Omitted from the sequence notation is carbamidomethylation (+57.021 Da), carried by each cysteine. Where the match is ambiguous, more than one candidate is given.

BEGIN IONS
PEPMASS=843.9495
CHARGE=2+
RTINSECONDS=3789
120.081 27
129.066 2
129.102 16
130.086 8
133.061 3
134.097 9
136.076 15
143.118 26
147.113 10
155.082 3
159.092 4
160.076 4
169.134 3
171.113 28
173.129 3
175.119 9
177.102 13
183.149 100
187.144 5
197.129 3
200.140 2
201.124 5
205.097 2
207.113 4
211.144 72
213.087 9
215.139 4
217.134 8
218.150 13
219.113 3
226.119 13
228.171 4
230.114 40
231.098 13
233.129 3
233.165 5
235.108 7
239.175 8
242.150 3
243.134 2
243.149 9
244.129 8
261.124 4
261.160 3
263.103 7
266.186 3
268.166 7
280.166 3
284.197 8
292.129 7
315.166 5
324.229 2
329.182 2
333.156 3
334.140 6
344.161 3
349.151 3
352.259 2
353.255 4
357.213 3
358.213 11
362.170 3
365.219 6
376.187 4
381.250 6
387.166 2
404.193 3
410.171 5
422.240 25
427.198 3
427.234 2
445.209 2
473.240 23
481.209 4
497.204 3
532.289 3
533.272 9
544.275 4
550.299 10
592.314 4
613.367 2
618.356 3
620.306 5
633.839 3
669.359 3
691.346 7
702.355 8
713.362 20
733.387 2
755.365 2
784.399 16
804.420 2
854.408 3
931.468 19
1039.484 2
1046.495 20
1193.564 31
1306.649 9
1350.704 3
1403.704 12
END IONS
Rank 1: GLLPLFDFAYQGFAK (very high, 99%)
Bond coverage: 13 of 14; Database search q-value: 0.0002; Observed mass: 1685.884 Da; Stretches of unproven order: G1-L2
Peak annotations:
m/z 147.113: y(1)
m/z 218.150: y(2)
m/z 365.219: y(3)
m/z 422.240: y(4)
m/z 550.299: y(5)
m/z 713.362: y(6)
m/z 784.399: y(7)
m/z 931.468: y(8)
m/z 1046.495: y(9)
m/z 1193.564: y(10)
m/z 1306.649: y(11)
m/z 1403.704: y(12)
m/z 702.355: y(12)²⁺
m/z 171.113: b(2)
m/z 284.197: b(3)
m/z 381.250: b(4)
m/z 129.102: y(1)-H2O
m/z 130.086: y(1)-NH3
m/z 200.140: y(2)-H2O
m/z 201.124: y(2)-NH3
m/z 533.272: y(5)-NH3
m/z 266.186: b(3)-H2O
m/z 143.118: a(2)
m/z 353.255: a(4)
m/z 324.229: LLP internal
m/z 333.156: QGF internal
m/z 334.140: DFA internal
m/z 349.151: YQG internal
m/z 358.213: PLF internal
m/z 376.187: LFD internal
m/z 404.193: QGFA internal
m/z 410.171: FDF internal
m/z 473.240: PLFD internal
m/z 481.209: FDFA internal
m/z 497.204: DFAY internal
m/z 620.306: PLFDF internal
m/z 691.346: PLFDFA internal
m/z 120.081: imm F
m/z 136.076: imm Y

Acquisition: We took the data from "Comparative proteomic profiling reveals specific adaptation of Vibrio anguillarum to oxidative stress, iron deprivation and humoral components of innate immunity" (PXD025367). The sample material stems from Vibrio anguillarum. Proteins were cut into peptides with trypsin. Tandem mass spectra were obtained on Q Exactive by means of HCD fragmentation.